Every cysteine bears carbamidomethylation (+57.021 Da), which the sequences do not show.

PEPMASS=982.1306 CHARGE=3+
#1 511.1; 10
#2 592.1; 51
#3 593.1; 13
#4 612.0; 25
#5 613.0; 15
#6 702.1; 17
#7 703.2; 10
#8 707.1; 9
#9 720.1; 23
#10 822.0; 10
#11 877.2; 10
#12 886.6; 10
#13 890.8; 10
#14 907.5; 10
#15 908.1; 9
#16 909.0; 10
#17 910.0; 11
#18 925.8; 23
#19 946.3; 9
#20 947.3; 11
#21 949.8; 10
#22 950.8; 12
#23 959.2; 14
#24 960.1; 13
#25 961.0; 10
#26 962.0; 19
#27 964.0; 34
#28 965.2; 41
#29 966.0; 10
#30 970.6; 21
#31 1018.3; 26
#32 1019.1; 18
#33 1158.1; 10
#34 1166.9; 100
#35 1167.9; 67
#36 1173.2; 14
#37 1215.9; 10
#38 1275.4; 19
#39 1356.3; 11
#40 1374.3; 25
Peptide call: (ac)-SEDHTPAEPPVAELANATLHDGGSTVMR
Confidence in the match: 90%
Elemental formula: C123H194N36O46S; Error: +1.1 ppm; Share of listed intensity explained: 31%; Bond coverage: 7 of 27; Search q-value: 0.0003
Matched peaks: 511.1 -> b4+; 612.0 -> b5+; 707.1 -> y7+; 822.0 -> y8+; 877.2 -> b17-H2O++; 886.6 -> b17++; 909.0 -> b8+; 959.2 -> y9+; 1018.3 -> y20++; 1166.9 -> y23++; 1173.2 -> y11+

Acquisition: Proteolysis: trypsin. Precursors were fragmented using CID. Fragment masses are of low resolution, good to about 0.5 m/z.